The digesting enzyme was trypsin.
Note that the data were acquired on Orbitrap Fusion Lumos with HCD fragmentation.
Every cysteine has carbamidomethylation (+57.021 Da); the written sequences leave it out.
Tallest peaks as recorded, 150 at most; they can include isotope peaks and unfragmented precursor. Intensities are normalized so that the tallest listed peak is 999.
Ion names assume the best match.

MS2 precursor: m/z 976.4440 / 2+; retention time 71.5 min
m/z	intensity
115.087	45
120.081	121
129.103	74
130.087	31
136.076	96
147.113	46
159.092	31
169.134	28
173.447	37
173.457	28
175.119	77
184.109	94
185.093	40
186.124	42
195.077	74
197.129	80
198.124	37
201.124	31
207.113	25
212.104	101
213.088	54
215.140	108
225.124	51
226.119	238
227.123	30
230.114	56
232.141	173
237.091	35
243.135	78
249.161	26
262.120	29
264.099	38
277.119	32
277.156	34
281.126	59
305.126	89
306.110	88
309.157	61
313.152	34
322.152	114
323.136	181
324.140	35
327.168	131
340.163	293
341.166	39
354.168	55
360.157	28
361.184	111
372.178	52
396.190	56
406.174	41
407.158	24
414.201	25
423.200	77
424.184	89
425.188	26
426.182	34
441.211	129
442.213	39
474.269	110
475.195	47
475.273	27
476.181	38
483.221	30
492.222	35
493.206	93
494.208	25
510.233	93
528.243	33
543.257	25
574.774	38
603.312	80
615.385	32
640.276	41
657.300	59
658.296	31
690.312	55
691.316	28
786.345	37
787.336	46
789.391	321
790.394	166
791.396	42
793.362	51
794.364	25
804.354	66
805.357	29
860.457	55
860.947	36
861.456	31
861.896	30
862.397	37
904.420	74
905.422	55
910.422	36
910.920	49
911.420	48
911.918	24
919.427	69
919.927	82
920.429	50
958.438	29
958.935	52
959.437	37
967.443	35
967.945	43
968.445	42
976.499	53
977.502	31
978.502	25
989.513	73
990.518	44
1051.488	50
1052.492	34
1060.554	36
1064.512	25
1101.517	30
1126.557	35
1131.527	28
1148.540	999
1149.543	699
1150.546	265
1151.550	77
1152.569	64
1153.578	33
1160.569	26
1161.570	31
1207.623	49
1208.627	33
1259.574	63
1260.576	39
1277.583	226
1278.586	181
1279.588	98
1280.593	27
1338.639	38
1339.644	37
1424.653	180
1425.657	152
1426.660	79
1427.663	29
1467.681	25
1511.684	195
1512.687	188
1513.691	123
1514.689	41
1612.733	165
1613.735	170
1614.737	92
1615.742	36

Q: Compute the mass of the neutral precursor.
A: Evaluating 2 × (m/z − 1.00728) gives 1950.873 Da.

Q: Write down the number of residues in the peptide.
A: Residue count: 16.

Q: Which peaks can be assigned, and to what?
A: 120.081: imm. F, 159.092: imm. W, 175.119: y1+, 184.109: a2+, 195.077: b2-NH3+, 198.124: int. PQ-CO, 212.104: b2+, 215.140: int. EI-CO, 225.124: int. EI-H2O, 226.119: int. PQ, 227.123: int. PQ 13C, 230.114: int. QT, 232.141: y2+, 243.135: int. EI, 277.119: int. FE, 309.157: int. PQT-H2O, 322.152: b3-H2O+, 323.136: b3-NH3+, 324.140: b3-NH3+ 13C, 327.168: int. PQT, 340.163: b3+, 341.166: b3+ 13C, 354.168: int. EIE-H2O, 360.157: int. PFD, 361.184: y3+, 372.178: int. EIE, 414.201: int. PQTS, 423.200: b4-H2O+, 424.184: b4-NH3+, 425.188: b4-NH3+ 13C, 441.211: b4+, 442.213: b4+ 13C, 474.269: y4+, 475.273: y4+ 13C, 510.233: b5-H2O+, 528.243: b5+, 574.774: y9++, 603.312: y5+, 657.300: b6-H2O+, 690.312: int. PQTSFE, 691.316: int. PQTSFE 13C, 786.345: b7-H2O+, 787.336: b7-NH3+, 789.391: y6+, 790.394: y6+ 13C, 791.396: y6+ 13C2, 804.354: b7+, 805.357: b7+ 13C, 861.896: y14-H2O++, 862.397: y14-H2O++ 13C, 904.420: y7+, 905.422: y7+ 13C, 910.422: y15-H2O++, 910.920: y15-NH3++, 911.420: y15-NH3++ 13C, 911.918: y15-NH3++ 13C2, 919.427: y15++, 919.927: y15++ 13C, 920.429: y15++ 13C2, 967.443: precursor-H2O++, 967.945: precursor-H2O++ 13C, 968.445: precursor-H2O++ 13C2, 1051.488: y8+, 1052.492: y8+ 13C, 1148.540: y9+, 1149.543: y9+ 13C, 1150.546: y9+ 13C2, 1151.550: y9+ 13C3, 1259.574: y10-H2O+, 1260.576: y10-H2O+ 13C, 1277.583: y10+, 1278.586: y10+ 13C, 1279.588: y10+ 13C2, 1280.593: y10+ 13C3, 1424.653: y11+, 1425.657: y11+ 13C, 1426.660: y11+ 13C2, 1427.663: y11+ 13C3, 1511.684: y12+, 1512.687: y12+ 13C, 1513.691: y12+ 13C2, 1514.689: y12+ 13C3, 1612.733: y13+, 1613.735: y13+ 13C, 1614.737: y13+ 13C2, 1615.742: y13+ 13C3

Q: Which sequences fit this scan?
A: NPQTSFEPFDWEIEGR
Assignment confidence: confident
Runners-up: -